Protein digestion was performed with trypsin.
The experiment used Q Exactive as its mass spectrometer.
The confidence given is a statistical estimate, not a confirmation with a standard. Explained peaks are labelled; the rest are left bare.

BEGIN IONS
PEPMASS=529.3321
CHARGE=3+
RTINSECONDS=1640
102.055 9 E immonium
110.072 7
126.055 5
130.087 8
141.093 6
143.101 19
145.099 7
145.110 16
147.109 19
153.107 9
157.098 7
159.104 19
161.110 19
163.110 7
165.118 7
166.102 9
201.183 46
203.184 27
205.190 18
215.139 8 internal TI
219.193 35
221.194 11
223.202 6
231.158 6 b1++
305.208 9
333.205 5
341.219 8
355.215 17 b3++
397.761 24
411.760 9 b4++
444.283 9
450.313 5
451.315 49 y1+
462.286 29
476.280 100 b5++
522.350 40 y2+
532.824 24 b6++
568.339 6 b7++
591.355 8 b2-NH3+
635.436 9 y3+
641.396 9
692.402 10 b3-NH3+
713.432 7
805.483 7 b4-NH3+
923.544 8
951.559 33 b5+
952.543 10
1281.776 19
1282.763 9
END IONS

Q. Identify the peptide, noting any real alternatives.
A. [+304.2054]-RFTIELAK[+304.2054]
Probability correct: 99%

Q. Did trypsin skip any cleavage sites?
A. 1 altogether: after R1.

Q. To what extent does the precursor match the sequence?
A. That is an error of -4.3 ppm, since the calculated m/z is 529.3344.

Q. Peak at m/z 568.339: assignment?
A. The ion b7++ gives the peak at m/z 568.339; it corresponds to the first 7 residues (RFTIELA), charge 2+.